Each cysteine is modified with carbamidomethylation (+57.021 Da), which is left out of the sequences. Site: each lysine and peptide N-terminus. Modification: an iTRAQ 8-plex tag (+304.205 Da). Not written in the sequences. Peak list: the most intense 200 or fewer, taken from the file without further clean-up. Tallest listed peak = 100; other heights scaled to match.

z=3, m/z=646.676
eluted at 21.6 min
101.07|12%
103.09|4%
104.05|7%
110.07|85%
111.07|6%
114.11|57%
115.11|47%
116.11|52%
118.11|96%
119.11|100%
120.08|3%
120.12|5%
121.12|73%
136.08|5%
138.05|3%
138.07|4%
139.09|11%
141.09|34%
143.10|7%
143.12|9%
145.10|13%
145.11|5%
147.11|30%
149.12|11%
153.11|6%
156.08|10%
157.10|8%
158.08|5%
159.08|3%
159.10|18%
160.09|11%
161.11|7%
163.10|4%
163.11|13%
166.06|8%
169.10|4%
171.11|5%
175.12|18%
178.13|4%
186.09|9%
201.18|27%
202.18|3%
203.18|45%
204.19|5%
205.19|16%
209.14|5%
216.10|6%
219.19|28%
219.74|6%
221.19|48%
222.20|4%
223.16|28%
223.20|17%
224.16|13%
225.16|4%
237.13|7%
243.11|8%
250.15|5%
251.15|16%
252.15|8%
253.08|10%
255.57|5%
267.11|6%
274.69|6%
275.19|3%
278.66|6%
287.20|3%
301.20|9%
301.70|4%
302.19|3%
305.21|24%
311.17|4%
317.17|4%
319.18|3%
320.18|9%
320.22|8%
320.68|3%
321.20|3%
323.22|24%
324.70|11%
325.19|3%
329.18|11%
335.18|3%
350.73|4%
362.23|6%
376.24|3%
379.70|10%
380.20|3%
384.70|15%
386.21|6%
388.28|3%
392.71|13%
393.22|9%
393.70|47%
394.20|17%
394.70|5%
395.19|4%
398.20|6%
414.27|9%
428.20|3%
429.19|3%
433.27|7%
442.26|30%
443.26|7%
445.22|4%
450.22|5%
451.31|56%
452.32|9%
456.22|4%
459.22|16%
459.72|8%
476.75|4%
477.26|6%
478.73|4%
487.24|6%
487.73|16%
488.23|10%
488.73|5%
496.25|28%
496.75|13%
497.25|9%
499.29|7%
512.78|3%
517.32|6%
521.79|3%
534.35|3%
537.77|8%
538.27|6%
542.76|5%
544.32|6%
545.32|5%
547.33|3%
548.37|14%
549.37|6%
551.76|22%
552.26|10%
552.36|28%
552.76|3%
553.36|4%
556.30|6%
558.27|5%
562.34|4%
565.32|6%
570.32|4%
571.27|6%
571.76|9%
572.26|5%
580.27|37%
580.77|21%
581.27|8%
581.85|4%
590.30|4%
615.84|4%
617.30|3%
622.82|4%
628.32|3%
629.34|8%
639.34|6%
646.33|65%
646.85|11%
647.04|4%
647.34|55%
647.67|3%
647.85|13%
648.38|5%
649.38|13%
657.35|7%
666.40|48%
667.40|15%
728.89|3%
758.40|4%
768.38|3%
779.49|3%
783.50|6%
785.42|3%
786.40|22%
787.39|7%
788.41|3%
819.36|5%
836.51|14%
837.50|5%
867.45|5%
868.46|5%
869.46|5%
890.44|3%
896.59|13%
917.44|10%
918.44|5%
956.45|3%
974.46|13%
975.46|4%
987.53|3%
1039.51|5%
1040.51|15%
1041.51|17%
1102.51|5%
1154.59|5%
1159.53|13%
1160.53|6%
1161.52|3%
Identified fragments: 119.11 is tag reporter; 118.11 is tag reporter; 110.07 is H immonium; 121.12 is tag reporter; 114.11 is tag reporter; 451.31 is y1; 116.11 is tag reporter; 666.40 is y3; 115.11 is tag reporter; 393.70 is b5++; 442.26 is b1; 552.36 is y2; 305.21 is cleaved tag; 786.40 is b5; 394.20 is b5++ 13C; 384.70 is b5-H2O++; 667.40 is y3 13C; 649.38 is y3-NH3; 329.18 is b4++; 324.70 is y3-H2O++; 320.18 is b4-H2O++; 452.32 is y1 13C; 414.27 is a1; 243.11 is internal GQG; 787.39 is b5 13C; 443.26 is b1 13C; 499.29 is b2; 657.35 is b4; 104.05 is M immonium; 111.07 is H immonium 13C; 278.66 is b3++; 639.34 is b4-H2O; 556.30 is b3; 648.38 is y3-H2O; 394.70 is b5++ 13C2; 120.12 is tag reporter; 250.15 is b2++; 553.36 is y2 13C; 758.40 is a5; 325.19 is y3-NH3++; 534.35 is y2-H2O; 768.38 is b5-H2O
Possible sequences:
* HGGTELGQGMNTK (prob. 99%)
Mods: only the fixed ones | Formula: C67[13C]14H136N24[15N]2O26S | Monoisotopic mass: 1937.0250 Da | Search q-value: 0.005 | Cleavage: one end was not made by the enzyme | Residues whose order the peaks leave open: L6-M10

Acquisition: The sample was obtained from Penaeus vannamei. Sample conditions: material: hepatopancreas; treatment: white spot syndrome virus infection; time: 12 h post infection. Protease used: trypsin. MS instrument: Q Exactive HF.